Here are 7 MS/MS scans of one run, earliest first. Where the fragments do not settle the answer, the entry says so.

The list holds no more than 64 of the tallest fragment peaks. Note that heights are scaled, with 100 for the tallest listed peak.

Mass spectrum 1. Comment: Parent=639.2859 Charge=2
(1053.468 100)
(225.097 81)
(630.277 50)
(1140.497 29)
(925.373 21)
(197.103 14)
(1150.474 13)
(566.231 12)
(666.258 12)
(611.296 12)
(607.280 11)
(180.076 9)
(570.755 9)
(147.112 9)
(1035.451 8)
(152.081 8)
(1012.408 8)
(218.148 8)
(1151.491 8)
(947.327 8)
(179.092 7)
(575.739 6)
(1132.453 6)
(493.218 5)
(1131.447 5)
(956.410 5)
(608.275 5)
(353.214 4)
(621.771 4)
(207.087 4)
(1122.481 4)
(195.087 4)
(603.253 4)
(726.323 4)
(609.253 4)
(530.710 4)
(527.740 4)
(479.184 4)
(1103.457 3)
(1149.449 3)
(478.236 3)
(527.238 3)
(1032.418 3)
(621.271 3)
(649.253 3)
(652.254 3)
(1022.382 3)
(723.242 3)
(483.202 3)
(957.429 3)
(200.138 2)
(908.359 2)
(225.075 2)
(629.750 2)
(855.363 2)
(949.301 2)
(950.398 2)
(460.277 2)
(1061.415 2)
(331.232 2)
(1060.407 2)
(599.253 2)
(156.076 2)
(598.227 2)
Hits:
1. HSPTEDEEIAK with a sodium ion in place of a proton (+21.982 Da) (unlocalised): very likely, 90%
Organism: Rattus norvegicus
Measured neutral mass: 1276.557 Da
Ions assigned:
(1053.468 100) = y9
(225.097 81) = b2
(630.277 50) = precursor-H2O++
(1140.497 29) = y10
(925.373 21) = n/a
(197.103 14) = a2
(1150.474 13) = n/a
(566.231 12) = b10++
(666.258 12) = n/a
(611.296 12) = y5
(607.280 11) = n/a
(180.076 9) = n/a
(570.755 9) = y10++
(147.112 9) = y1
(1035.451 8) = y9-H2O
(152.081 8) = n/a
(1012.408 8) = n/a
(218.148 8) = y2
(1151.491 8) = n/a
(947.327 8) = b8
(179.092 7) = n/a
(575.739 6) = n/a
(1132.453 6) = b10 iso1
(493.218 5) = n/a
(1131.447 5) = b10
(956.410 5) = y8
(608.275 5) = n/a
(353.214 4) = n/a
(621.771 4) = n/a
(207.087 4) = b2-H2O
(1122.481 4) = y10-H2O
(195.087 4) = n/a
(603.253 4) = n/a
(726.323 4) = y6
(609.253 4) = n/a
(530.710 4) = b9++
(527.740 4) = y9++ iso1
(479.184 4) = n/a
(1103.457 3) = a10
(1149.449 3) = n/a
(478.236 3) = n/a
(527.238 3) = y9++
(1032.418 3) = a9
(621.271 3) = n/a
(649.253 3) = b6-H2O
(652.254 3) = n/a
(1022.382 3) = n/a
(723.242 3) = internal PTEDE[Cation:Na]E
(483.202 3) = n/a
(957.429 3) = n/a
(200.138 2) = y2-H2O
(908.359 2) = n/a
(225.075 2) = n/a
(629.750 2) = n/a
(855.363 2) = y7
(949.301 2) = n/a
(950.398 2) = n/a
(460.277 2) = y4
(1061.415 2) = b9 iso1
(331.232 2) = y3
(1060.407 2) = b9
(599.253 2) = n/a
(156.076 2) = n/a
(598.227 2) = n/a

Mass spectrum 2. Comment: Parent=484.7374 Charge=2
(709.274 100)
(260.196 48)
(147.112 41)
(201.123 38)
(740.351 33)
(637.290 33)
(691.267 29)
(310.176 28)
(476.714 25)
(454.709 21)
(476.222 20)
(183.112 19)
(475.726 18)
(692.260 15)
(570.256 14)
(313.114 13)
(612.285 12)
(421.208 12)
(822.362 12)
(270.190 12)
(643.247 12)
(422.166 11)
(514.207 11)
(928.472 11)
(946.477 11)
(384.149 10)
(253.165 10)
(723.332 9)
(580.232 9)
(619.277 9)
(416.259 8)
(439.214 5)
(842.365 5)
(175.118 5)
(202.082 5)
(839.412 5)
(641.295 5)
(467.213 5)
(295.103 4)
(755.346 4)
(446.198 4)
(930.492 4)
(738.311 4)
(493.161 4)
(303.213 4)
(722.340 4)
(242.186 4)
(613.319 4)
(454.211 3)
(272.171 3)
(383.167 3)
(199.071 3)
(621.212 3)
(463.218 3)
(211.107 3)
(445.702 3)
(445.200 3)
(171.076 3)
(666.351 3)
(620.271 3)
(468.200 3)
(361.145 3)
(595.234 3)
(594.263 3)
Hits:
1. EVQTNDLK plus a sodium ion in place of a proton (+21.982 Da), site not determined: very likely, 90%
Measured neutral mass: 967.460 Da
Ions assigned:
(709.274 100) = b6
(260.196 48) = y2
(147.112 41) = y1
(201.123 38) = a2
(740.351 33) = y6
(637.290 33) = n/a
(691.267 29) = b6-H2O
(310.176 28) = n/a
(476.714 25) = n/a
(454.709 21) = n/a
(476.222 20) = precursor-NH3++
(183.112 19) = n/a
(475.726 18) = precursor-H2O++
(692.260 15) = n/a
(570.256 14) = n/a
(313.114 13) = n/a
(612.285 12) = n/a
(421.208 12) = n/a
(822.362 12) = b7
(270.190 12) = n/a
(643.247 12) = n/a
(422.166 11) = n/a
(514.207 11) = n/a
(928.472 11) = n/a
(946.477 11) = n/a
(384.149 10) = n/a
(253.165 10) = n/a
(723.332 9) = y6-NH3
(580.232 9) = n/a
(619.277 9) = n/a
(416.259 8) = n/a
(439.214 5) = n/a
(842.365 5) = n/a
(175.118 5) = n/a
(202.082 5) = n/a
(839.412 5) = y7
(641.295 5) = n/a
(467.213 5) = n/a
(295.103 4) = n/a
(755.346 4) = n/a
(446.198 4) = n/a
(930.492 4) = n/a
(738.311 4) = n/a
(493.161 4) = n/a
(303.213 4) = n/a
(722.340 4) = y6-H2O
(242.186 4) = y2-H2O
(613.319 4) = n/a
(454.211 3) = n/a
(272.171 3) = n/a
(383.167 3) = n/a
(199.071 3) = n/a
(621.212 3) = n/a
(463.218 3) = n/a
(211.107 3) = b2-H2O
(445.702 3) = n/a
(445.200 3) = n/a
(171.076 3) = n/a
(666.351 3) = n/a
(620.271 3) = n/a
(468.200 3) = n/a
(361.145 3) = n/a
(595.234 3) = n/a
(594.263 3) = n/a

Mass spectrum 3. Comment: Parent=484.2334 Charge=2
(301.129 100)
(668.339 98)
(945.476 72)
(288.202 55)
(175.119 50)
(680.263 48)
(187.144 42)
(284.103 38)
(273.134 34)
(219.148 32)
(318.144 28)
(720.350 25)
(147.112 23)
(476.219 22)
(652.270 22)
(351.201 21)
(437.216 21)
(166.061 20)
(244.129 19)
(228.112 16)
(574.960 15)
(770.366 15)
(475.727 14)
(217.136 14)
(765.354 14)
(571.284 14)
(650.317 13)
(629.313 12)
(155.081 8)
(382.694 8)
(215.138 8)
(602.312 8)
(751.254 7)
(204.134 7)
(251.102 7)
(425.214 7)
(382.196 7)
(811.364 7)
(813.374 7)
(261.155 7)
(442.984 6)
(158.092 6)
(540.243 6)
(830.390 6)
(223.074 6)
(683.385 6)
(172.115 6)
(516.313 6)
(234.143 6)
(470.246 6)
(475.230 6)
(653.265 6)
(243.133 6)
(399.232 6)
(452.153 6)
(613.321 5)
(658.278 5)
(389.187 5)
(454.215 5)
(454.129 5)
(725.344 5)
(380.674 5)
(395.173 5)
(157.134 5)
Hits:
1. HYEVEIR with a sodium ion in place of a proton (+21.982 Da); the site is not settled: very likely, 90%
Organism: Rattus norvegicus
Measured neutral mass: 966.452 Da
Ions assigned:
(301.129 100) = b2
(668.339 98) = n/a
(945.476 72) = n/a
(288.202 55) = y2
(175.119 50) = y1
(680.263 48) = b5
(187.144 42) = n/a
(284.103 38) = n/a
(273.134 34) = a2
(219.148 32) = n/a
(318.144 28) = n/a
(720.350 25) = n/a
(147.112 23) = n/a
(476.219 22) = n/a
(652.270 22) = a5
(351.201 21) = n/a
(437.216 21) = n/a
(166.061 20) = n/a
(244.129 19) = n/a
(228.112 16) = n/a
(574.960 15) = n/a
(770.366 15) = n/a
(475.727 14) = n/a
(217.136 14) = n/a
(765.354 14) = n/a
(571.284 14) = n/a
(650.317 13) = n/a
(629.313 12) = n/a
(155.081 8) = n/a
(382.694 8) = n/a
(215.138 8) = n/a
(602.312 8) = n/a
(751.254 7) = n/a
(204.134 7) = n/a
(251.102 7) = n/a
(425.214 7) = n/a
(382.196 7) = n/a
(811.364 7) = n/a
(813.374 7) = y6-NH3
(261.155 7) = n/a
(442.984 6) = n/a
(158.092 6) = y1-NH3
(540.243 6) = n/a
(830.390 6) = n/a
(223.074 6) = n/a
(683.385 6) = n/a
(172.115 6) = n/a
(516.313 6) = y4
(234.143 6) = n/a
(470.246 6) = n/a
(475.230 6) = precursor-H2O++
(653.265 6) = n/a
(243.133 6) = n/a
(399.232 6) = y3-H2O
(452.153 6) = b3
(613.321 5) = n/a
(658.278 5) = n/a
(389.187 5) = n/a
(454.215 5) = n/a
(454.129 5) = n/a
(725.344 5) = n/a
(380.674 5) = n/a
(395.173 5) = n/a
(157.134 5) = n/a

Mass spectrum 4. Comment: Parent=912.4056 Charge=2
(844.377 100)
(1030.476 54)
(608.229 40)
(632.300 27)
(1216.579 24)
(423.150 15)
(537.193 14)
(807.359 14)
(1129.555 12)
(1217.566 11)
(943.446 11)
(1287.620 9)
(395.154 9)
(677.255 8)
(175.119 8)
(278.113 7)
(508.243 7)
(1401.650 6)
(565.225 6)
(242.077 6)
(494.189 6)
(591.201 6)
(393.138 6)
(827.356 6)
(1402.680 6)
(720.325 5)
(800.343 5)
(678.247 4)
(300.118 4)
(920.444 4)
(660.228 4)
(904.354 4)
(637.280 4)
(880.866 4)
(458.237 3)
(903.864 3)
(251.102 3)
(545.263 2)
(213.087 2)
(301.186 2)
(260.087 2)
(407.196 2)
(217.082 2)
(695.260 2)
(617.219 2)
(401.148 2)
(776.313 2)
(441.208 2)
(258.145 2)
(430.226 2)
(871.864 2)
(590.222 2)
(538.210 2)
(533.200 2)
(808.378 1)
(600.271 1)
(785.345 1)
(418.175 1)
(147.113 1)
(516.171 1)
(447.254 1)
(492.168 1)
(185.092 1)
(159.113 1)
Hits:
1. [Carbamyl]-TDYNASVSVPDSSGPER: very likely, 90%
Chemical formula: C74H114N22O32
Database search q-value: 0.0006
Measured neutral mass: 1822.797 Da
Ions assigned:
(844.377 100) = y8
(1030.476 54) = y10
(608.229 40) = b5
(632.300 27) = y6
(1216.579 24) = y12
(423.150 15) = b3
(537.193 14) = b4
(807.359 14) = n/a
(1129.555 12) = y11
(1217.566 11) = n/a
(943.446 11) = y9
(1287.620 9) = y13
(395.154 9) = a3
(677.255 8) = b6-H2O
(175.119 8) = y1
(278.113 7) = internal YN
(508.243 7) = n/a
(1401.650 6) = y14
(565.225 6) = n/a
(242.077 6) = b2-H2O
(494.189 6) = n/a
(591.201 6) = b5-NH3
(393.138 6) = internal DYN
(827.356 6) = y8-NH3
(1402.680 6) = n/a
(720.325 5) = n/a
(800.343 5) = n/a
(678.247 4) = n/a
(300.118 4) = internal PDS
(920.444 4) = n/a
(660.228 4) = n/a
(904.354 4) = n/a
(637.280 4) = n/a
(880.866 4) = n/a
(458.237 3) = y4
(903.864 3) = n/a
(251.102 3) = n/a
(545.263 2) = y5
(213.087 2) = internal PD
(301.186 2) = n/a
(260.087 2) = b2
(407.196 2) = n/a
(217.082 2) = n/a
(695.260 2) = b6
(617.219 2) = n/a
(401.148 2) = n/a
(776.313 2) = b7-H2O
(441.208 2) = y4-NH3
(258.145 2) = internal ASV
(430.226 2) = n/a
(871.864 2) = n/a
(590.222 2) = b5-H2O
(538.210 2) = n/a
(533.200 2) = n/a
(808.378 1) = n/a
(600.271 1) = n/a
(785.345 1) = n/a
(418.175 1) = n/a
(147.113 1) = n/a
(516.171 1) = n/a
(447.254 1) = n/a
(492.168 1) = n/a
(185.092 1) = internal PD-CO
(159.113 1) = n/a

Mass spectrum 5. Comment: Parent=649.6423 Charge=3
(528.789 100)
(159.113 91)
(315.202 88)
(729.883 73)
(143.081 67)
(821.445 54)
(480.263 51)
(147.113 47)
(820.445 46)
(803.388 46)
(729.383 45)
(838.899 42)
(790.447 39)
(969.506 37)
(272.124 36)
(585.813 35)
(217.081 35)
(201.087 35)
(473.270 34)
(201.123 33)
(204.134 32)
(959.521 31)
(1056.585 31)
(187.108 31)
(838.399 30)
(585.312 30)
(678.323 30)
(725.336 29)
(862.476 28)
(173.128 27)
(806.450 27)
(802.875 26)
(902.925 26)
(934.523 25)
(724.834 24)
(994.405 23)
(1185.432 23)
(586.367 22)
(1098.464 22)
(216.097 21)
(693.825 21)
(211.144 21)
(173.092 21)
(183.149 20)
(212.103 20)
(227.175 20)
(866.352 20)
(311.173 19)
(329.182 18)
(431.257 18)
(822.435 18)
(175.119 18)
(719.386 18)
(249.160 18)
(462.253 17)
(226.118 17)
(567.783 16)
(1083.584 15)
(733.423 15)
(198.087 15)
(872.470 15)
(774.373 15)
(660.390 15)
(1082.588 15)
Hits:
1. AAEAGVTEDQYGFLGTPAK with a sodium ion in place of a proton (+21.982 Da); the site is not settled: very likely, 90%
Organism: Rattus norvegicus
Measured neutral mass: 1945.905 Da
Ions assigned:
(528.789 100) = n/a
(159.113 91) = n/a
(315.202 88) = y3
(729.883 73) = n/a
(143.081 67) = b2
(821.445 54) = n/a
(480.263 51) = n/a
(147.113 47) = y1
(820.445 46) = n/a
(803.388 46) = n/a
(729.383 45) = n/a
(838.899 42) = y16++ iso1
(790.447 39) = y8
(969.506 37) = n/a
(272.124 36) = b3
(585.813 35) = n/a
(217.081 35) = n/a
(201.087 35) = n/a
(473.270 34) = y5
(201.123 33) = y2-NH3
(204.134 32) = n/a
(959.521 31) = n/a
(1056.585 31) = n/a
(187.108 31) = n/a
(838.399 30) = y16++
(585.312 30) = n/a
(678.323 30) = n/a
(725.336 29) = y13++ iso1
(862.476 28) = n/a
(173.128 27) = n/a
(806.450 27) = n/a
(802.875 26) = y15++
(902.925 26) = y17++
(934.523 25) = n/a
(724.834 24) = y13++
(994.405 23) = b10
(1185.432 23) = n/a
(586.367 22) = n/a
(1098.464 22) = n/a
(216.097 21) = n/a
(693.825 21) = n/a
(211.144 21) = n/a
(173.092 21) = n/a
(183.149 20) = n/a
(212.103 20) = n/a
(227.175 20) = n/a
(866.352 20) = b9
(311.173 19) = n/a
(329.182 18) = internal AGVT
(431.257 18) = n/a
(822.435 18) = n/a
(175.119 18) = n/a
(719.386 18) = n/a
(249.160 18) = n/a
(462.253 17) = n/a
(226.118 17) = n/a
(567.783 16) = n/a
(1083.584 15) = n/a
(733.423 15) = y7
(198.087 15) = n/a
(872.470 15) = n/a
(774.373 15) = y14++
(660.390 15) = n/a
(1082.588 15) = n/a

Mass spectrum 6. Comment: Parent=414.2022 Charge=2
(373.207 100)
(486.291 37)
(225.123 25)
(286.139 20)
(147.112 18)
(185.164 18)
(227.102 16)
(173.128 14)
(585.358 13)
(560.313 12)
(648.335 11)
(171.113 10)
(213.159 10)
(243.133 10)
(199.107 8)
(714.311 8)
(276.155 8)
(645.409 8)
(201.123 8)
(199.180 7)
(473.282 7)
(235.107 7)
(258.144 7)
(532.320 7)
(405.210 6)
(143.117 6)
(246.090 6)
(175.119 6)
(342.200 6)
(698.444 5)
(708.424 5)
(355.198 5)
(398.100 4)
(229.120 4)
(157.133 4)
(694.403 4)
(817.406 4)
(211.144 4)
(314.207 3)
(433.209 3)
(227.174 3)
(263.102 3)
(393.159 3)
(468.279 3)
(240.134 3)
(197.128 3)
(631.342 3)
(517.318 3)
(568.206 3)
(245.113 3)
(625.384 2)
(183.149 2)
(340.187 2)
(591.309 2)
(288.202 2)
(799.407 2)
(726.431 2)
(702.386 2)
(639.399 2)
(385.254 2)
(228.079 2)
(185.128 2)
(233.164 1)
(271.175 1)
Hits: unassigned
Measured neutral mass: 826.390 Da

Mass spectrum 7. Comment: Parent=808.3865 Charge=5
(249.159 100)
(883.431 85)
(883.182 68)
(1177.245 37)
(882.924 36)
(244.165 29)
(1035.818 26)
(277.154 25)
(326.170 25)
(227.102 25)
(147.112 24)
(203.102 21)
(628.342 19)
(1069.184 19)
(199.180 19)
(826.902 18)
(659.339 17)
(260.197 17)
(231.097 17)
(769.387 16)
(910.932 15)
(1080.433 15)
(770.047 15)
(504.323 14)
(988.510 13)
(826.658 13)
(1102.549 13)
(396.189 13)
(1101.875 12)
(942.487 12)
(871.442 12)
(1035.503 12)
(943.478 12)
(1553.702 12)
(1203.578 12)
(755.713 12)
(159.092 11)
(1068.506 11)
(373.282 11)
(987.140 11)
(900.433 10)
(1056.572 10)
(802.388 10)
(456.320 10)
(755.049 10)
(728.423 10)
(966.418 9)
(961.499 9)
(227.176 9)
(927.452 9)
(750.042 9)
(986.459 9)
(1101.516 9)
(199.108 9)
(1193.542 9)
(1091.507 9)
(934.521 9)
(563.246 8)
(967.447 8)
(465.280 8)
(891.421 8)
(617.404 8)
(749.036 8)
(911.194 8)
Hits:
1. YITEPEVVFEEHEVN[Deamidated]EDARPMTAFESEKEIELPK at M+2: toss-up, 55%
2. YITEPEVVFEEHEVNEDARPMTAFESEKEIELPK at M+3: long shot, 5%
Measured neutral mass: 4036.896 Da (M+2 peak)
Ions assigned, assuming the first:
(249.159 100) = a2
(883.431 85) = n/a
(883.182 68) = n/a
(1177.245 37) = y30+++
(882.924 36) = n/a
(244.165 29) = y2
(1035.818 26) = y26+++
(277.154 25) = b2
(326.170 25) = internal PEV
(227.102 25) = n/a
(147.112 24) = y1
(203.102 21) = n/a
(628.342 19) = n/a
(1069.184 19) = n/a
(199.180 19) = n/a
(826.902 18) = n/a
(659.339 17) = y17+++
(260.197 17) = n/a
(231.097 17) = n/a
(769.387 16) = n/a
(910.932 15) = n/a
(1080.433 15) = n/a
(770.047 15) = n/a
(504.323 14) = n/a
(988.510 13) = y17++
(826.658 13) = n/a
(1102.549 13) = n/a
(396.189 13) = n/a
(1101.875 12) = y28+++
(942.487 12) = n/a
(871.442 12) = n/a
(1035.503 12) = n/a
(943.478 12) = n/a
(1553.702 12) = n/a
(1203.578 12) = n/a
(755.713 12) = n/a
(159.092 11) = n/a
(1068.506 11) = n/a
(373.282 11) = n/a
(987.140 11) = n/a
(900.433 10) = n/a
(1056.572 10) = n/a
(802.388 10) = n/a
(456.320 10) = n/a
(755.049 10) = n/a
(728.423 10) = y6
(966.418 9) = n/a
(961.499 9) = n/a
(227.176 9) = n/a
(927.452 9) = n/a
(750.042 9) = n/a
(986.459 9) = n/a
(1101.516 9) = n/a
(199.108 9) = n/a
(1193.542 9) = n/a
(1091.507 9) = n/a
(934.521 9) = n/a
(563.246 8) = n/a
(967.447 8) = n/a
(465.280 8) = n/a
(891.421 8) = n/a
(617.404 8) = n/a
(749.036 8) = n/a
(911.194 8) = n/a

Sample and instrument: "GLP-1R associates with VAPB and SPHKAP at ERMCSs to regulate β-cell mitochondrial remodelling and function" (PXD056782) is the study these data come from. Material from Rattus norvegicus was analysed. The sample: material: beta cell line (insulinoma cells); extract: anti-FLAG co-immunoprecipitate, on-bead tryptic digest. The proteins were cleaved with trypsin. Measured on Q Exactive (HCD).